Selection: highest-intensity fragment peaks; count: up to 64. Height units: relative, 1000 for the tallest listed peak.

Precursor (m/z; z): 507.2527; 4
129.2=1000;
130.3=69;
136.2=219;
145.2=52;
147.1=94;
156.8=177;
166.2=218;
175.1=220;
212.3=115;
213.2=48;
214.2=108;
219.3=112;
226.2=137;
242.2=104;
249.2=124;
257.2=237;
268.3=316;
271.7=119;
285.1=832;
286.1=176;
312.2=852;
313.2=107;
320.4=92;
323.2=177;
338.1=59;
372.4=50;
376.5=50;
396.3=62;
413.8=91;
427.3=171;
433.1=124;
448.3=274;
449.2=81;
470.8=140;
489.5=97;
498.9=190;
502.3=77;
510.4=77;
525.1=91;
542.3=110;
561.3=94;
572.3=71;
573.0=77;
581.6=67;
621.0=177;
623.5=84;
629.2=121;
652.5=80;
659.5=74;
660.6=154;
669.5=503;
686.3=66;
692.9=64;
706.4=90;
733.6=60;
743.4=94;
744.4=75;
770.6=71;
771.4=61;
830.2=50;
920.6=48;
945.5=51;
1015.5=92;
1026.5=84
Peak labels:
  136.2 immonium Y
  156.8 y2(2+)
  175.1 y1
  214.2 y3(2+)
  257.2 a2
  271.7 y4(2+)
  285.1 b2
  312.2 y2
  372.4 y7(2+)
  427.3 y3
  448.3 b3
  449.2 b3 isotope
  489.5 y15(3+)
  542.3 y4
  561.3 b4
  572.3 y12(2+)
  621.0 y13(2+)
  629.2 y5
  669.5 y14(2+)
  686.3 y6
  733.6 y15(2+)
  830.2 y8
  1015.5 y11
Rank 1: FHYLKPPKAGGSGGSDDHR
P(correct): 0.99
Lower-ranked matches: none in contention
Modified residues: none
Chemical formula: C89H132N28O27
Calculated monoisotopic mass: 2024.9817 Da
Error: +0.0 ppm
Share of listed intensity explained: 49%
Cleavages seen: 15 of 18
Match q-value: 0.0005
Source protein: Pectate lyase (SAMN02927916_1365, A0ABY0LHB7)
Observed mass: 2024.982 Da

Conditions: Species of origin: Flavobacterium sp. 316. The sample: strain: DSM2064 (UW101); treatment: phosphate replete; dose: 1.4 mM KH2PO4; medium: Minimal A medium with glucose. The proteins underwent trypsin digestion. The measurements were made on Orbitrap Fusion ETD. MS2 resolution: low (0.5 m/z tolerance).